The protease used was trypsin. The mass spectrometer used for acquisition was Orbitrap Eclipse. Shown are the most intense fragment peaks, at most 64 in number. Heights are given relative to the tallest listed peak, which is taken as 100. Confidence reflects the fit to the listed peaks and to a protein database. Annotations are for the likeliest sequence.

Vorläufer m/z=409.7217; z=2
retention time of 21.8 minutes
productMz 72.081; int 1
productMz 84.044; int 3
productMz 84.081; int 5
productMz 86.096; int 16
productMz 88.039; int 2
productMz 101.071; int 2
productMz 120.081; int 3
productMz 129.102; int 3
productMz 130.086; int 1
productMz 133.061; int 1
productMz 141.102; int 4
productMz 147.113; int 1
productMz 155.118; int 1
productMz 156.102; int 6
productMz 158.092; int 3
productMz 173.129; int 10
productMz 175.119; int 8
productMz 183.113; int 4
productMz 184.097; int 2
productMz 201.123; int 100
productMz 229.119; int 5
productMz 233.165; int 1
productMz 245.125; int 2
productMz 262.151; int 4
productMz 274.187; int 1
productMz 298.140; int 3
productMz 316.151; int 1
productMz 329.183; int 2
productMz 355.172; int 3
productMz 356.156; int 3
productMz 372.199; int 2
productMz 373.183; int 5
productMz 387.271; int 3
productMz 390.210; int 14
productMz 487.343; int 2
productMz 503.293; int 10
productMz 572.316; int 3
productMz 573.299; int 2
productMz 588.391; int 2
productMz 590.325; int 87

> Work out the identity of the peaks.
immonium Q-NH3: 84.044
immonium L/I: 86.096
a1: 88.039
immonium Q: 101.071
y1-NH3: 158.092
y1: 175.119
a2: 201.123
b2: 229.119
y2-NH3: 245.125
y2: 262.151
b3-H2O: 298.140
b3: 316.151
int. SIQ: 329.183
y3-H2O: 372.199
y3-NH3: 373.183
y3: 390.210
y4: 503.293
y5-H2O: 572.316
y5-NH3: 573.299
y5: 590.325

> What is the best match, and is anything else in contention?
DISIQSR (confident, 98%)

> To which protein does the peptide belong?
DNA gyrase subunit A, chloroplastic/mitochondrial (KIW84_061240, A0A9D4W3W8, Pisum sativum), residues 898 to 904; the same sequence is also encoded elsewhere (other genes: 1).

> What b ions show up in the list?
b2 and b3.

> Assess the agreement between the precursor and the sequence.
Error in ppm: -0.7 (calculated m/z 409.7220).